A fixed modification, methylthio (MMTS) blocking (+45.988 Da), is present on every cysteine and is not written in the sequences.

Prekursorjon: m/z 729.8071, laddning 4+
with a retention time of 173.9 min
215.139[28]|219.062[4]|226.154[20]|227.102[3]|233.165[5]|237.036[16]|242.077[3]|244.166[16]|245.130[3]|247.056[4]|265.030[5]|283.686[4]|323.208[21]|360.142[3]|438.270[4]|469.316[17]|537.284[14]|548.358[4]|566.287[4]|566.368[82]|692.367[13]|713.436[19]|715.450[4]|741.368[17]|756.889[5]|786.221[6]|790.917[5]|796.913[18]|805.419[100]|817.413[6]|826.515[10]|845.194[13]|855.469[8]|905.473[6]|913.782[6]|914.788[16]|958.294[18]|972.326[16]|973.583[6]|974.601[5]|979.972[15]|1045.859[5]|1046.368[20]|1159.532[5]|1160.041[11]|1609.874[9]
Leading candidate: DCGCKPCICTVPEVSSVFIFPPKPK with a calcium ion in place of two protons (+37.947 Da); the site is not settled 90%
Measured neutral mass: 2915.199 Da
Annotated peaks:
  219.062 int PC-CO
  226.154 y2-H2O+
  237.036 a2+
  244.166 y2+
  245.130 int FP
  247.056 int PC
  265.030 b2+
  283.686 y5++
  323.208 int PPK
  360.142 int PCI
  469.316 y4+
  537.284 y14+++
  566.368 y5+
  713.436 y6+
  756.889 y13++
  786.221 b13++
  796.913 y14-NH3++
  805.419 y14++
  826.515 y7+
  845.194 b7+
  905.473 y16++
  913.782 b16-H2O++
  958.294 b8+
  972.326 b17++
  973.583 y8+
  979.972 y17++
  1045.859 b18++
  1159.532 y20++
  1160.041 y20++ M+1

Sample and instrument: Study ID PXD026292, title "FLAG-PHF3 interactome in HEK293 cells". In terms of species, the sample is from Homo sapiens. Sample conditions: strain: HEK293T; material: cells (anti-FLAG immunoprecipitate); treatment: empty vector control; time: 48 h after transfection; extract: glycine eluate, trypsin digest. For digestion, trypsin was used. Mass spectrometer: Q Exactive. Fragmentation method: HCD.